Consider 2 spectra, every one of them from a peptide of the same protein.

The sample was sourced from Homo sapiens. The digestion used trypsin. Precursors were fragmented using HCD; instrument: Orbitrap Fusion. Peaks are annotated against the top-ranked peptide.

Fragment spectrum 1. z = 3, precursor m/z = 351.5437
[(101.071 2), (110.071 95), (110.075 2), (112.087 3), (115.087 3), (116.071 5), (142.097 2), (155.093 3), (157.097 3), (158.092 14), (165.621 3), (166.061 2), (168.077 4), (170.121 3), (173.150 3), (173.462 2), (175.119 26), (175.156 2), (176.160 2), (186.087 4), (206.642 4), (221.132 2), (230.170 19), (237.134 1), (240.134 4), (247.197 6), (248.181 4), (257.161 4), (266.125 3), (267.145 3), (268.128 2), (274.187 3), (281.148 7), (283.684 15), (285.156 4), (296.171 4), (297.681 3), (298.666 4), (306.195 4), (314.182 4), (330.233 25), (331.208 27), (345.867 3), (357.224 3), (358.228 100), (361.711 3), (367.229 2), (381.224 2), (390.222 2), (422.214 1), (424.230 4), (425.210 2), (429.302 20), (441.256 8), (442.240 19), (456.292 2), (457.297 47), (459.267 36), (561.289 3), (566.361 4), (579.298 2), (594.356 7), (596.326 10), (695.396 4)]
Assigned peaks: 175.119 y1, 274.187 y2, 331.208 y3, 459.267 y4, 596.326 y5, 298.666 y5++, 695.396 y6, 358.228 b1, 457.297 b2, 594.356 b3, 297.681 b3++, 361.711 b4++, 390.222 b5++, 158.092 y1-NH3, 257.161 y2-NH3, 314.182 y3-NH3, 441.256 y4-H2O, 442.240 y4-NH3, 579.298 y5-NH3, 330.233 a1, 429.302 a2, 566.361 a3, 345.867 precursor-NH3+++, 157.097 internal GV, 186.087 internal QG, 237.134 internal VH, 266.125 internal HQ, 285.156 internal QGV, 422.214 internal VHQG, 101.071 immonium Q, 110.071 immonium H, 112.087 immonium R-NH3, 230.170 whole tag
Sequence: (+229.16)-QVHQGVR
Confidence in the match: confident

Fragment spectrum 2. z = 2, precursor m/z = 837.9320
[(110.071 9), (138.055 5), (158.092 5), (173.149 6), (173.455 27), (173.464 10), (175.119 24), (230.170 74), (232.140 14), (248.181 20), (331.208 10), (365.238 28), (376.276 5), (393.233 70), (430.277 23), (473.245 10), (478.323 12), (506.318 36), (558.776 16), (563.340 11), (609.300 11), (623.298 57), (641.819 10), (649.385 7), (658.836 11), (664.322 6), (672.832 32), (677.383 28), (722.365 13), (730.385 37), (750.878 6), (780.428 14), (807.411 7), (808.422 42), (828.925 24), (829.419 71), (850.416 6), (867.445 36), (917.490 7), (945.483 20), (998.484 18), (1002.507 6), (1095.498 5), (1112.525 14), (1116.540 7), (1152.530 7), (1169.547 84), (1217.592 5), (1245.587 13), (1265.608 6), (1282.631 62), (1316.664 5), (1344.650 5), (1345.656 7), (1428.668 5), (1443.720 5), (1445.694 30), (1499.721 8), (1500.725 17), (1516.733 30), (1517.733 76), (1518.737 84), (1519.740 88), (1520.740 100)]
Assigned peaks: 175.119 y1, 232.140 y2, 331.208 y3, 430.277 y4, 730.385 y7, 867.445 y8, 998.484 y9, 1112.525 y10, 1169.547 y11, 1282.631 y12, 641.819 y12++, 393.233 b1, 506.318 b2, 563.340 b3, 677.383 b4, 808.422 b5, 945.483 b6, 473.245 b6++, 1002.507 b7, 1116.540 b8, 558.776 b8++, 1245.587 b9, 623.298 b9++, 1344.650 b10, 672.832 b10++, 1443.720 b11, 722.365 b11++, 750.878 b12++, 158.092 y1-NH3, 850.416 y8-NH3, 1095.498 y10-NH3, 1152.530 y11-NH3, 1265.608 y12-NH3, 664.322 b10-NH3++, 365.238 a1, 478.323 a2, 649.385 a4, 780.428 a5, 917.490 a6, 1217.592 a9, 1316.664 a10, 828.925 precursor-H2O++, 829.419 precursor-NH3++, 110.071 immonium H, 230.170 whole tag, 1345.656 b10 isotope
Sequence: (+229.16)-YIGNMHGNEVVGR
Confidence in the match: confident

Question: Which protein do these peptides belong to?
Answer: Carboxypeptidase D (CPD, O75976).

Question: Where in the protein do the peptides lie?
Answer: YIGNMHGNEVVGR (559-571), QVHQGVR (791-797).

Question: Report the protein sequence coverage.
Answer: They account for 20 of the protein's 1380 residues (1%).